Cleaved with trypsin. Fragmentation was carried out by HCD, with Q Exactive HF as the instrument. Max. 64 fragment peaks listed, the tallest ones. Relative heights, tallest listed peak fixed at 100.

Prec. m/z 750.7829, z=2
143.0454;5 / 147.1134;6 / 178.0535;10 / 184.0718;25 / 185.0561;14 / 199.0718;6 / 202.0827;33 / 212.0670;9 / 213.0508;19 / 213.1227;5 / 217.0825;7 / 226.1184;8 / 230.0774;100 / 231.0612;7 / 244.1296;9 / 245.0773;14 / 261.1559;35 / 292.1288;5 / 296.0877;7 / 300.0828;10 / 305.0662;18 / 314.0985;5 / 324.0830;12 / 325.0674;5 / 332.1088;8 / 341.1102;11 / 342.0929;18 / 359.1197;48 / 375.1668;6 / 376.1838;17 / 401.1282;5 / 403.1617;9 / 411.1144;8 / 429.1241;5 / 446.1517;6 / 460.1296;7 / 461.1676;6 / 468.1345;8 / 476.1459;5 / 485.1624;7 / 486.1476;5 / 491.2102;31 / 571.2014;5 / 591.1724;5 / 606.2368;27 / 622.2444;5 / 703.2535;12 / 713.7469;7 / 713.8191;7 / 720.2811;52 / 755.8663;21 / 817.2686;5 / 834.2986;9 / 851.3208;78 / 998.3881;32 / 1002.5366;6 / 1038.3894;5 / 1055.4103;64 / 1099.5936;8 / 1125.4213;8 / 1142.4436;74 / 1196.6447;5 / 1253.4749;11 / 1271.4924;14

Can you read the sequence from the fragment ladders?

A precursor at m/z 750.7829 with charge 2+ means a neutral mass of 1499.551 Da.

Stepping through the y ions from the C-terminus, beginning from water plus a proton (19.018):
y1 147.1134: +128.0956 = K
y2 261.1559: +114.0425 = N
y3 376.1838: +115.0279 = D
y4 491.2102: +115.0264 = D
y5 606.2368: +115.0266 = D
y6 720.2811: +114.0443 = N
y7 851.3208: +131.0397 = M
y8 998.3881: +147.0673 = F
y9 1055.4103: +57.0222 = G
y10 1142.4436: +87.0333 = S
y11 1271.4924: +129.0488 = E
Difference between MH+ and the last y ion: 229.07 = a gap that could be D + N

In the b series, reading runs from the N-terminus and begins at a proton (1.007):
b2 230.0774: +229.0701 = a gap that could be D + N
b3 359.1197: +129.0423 = E
b4 446.1517: +87.0320 = S

These singly charged ions give only part of the sequence: {229.0701}ESGFMNDDDNK.

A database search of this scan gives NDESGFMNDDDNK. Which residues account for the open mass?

The gap of 229.0701 is ND, calculated 229.070.
The whole peptide comes to 1499.547 Da, against 1499.551 measured.

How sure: 99%
Fragment ions: [(147.1134, "y1"), (261.1559, "y2"), (376.1838, "y3"), (491.2102, "y4"), (606.2368, "y5"), (720.2811, "y6"), (851.3208, "y7"), (998.3881, "y8"), (1055.4103, "y9"), (1142.4436, "y10"), (1271.4924, "y11"), (230.0774, "b2"), (359.1197, "b3"), (446.1517, "b4"), (244.1296, "y2-NH3"), (703.2535, "y6-NH3"), (834.2986, "y7-NH3"), (1038.3894, "y9-NH3"), (1125.4213, "y10-NH3"), (1253.4749, "y11-H2O"), (212.0670, "b2-H2O"), (213.0508, "b2-NH3"), (341.1102, "b3-H2O"), (342.0929, "b3-NH3"), (429.1241, "b4-NH3"), (485.1624, "b5-H2O"), (486.1476, "b5-NH3"), (202.0827, "a2"), (199.0718, "internal-ES-H2O"), (217.0825, "internal-ES"), (231.0612, "internal-DD"), (245.0773, "internal-DE"), (292.1288, "internal-SGF"), (314.0985, "internal-DES-H2O"), (332.1088, "internal-DES"), (460.1296, "internal-NDDD"), (476.1459, "internal-MNDD")]